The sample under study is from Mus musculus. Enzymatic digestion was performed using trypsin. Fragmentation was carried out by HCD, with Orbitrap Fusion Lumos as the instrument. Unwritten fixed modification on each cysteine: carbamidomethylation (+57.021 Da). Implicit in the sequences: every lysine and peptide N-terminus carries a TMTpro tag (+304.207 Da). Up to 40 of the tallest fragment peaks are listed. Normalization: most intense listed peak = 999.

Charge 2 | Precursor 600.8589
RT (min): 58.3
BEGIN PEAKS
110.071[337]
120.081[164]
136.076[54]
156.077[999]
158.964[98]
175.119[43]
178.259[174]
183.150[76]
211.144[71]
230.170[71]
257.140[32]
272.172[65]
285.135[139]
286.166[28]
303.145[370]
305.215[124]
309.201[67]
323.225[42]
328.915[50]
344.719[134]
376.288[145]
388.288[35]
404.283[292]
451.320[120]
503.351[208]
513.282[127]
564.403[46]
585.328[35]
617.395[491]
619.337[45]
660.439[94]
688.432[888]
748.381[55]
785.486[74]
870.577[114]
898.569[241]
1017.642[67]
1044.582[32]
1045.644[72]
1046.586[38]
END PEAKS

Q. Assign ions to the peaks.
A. 110.071 immonium H; 120.081 immonium F; 156.077 y1; 183.150 int PI-28; 211.144 int PI; 285.135 y2-18; 303.145 y2; 305.215 intact tag; 376.288 a1; 404.283 b1; 503.351 b2; 513.282 y4; 617.395 b3; 660.439 a4; 688.432 b4; 785.486 b5; 870.577 a6; 898.569 b6; 1017.642 a7; 1045.644 b7

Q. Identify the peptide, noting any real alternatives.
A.
- VVNAPIFH [99%]

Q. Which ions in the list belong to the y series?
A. y1, y2 and y4.

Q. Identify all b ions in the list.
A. b1, b2, b3, b4, b5, b6 and b7.

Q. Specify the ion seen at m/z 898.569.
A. At m/z 898.569: b6, corresponding to the first 6 residues (VVNAPI), charge 1+.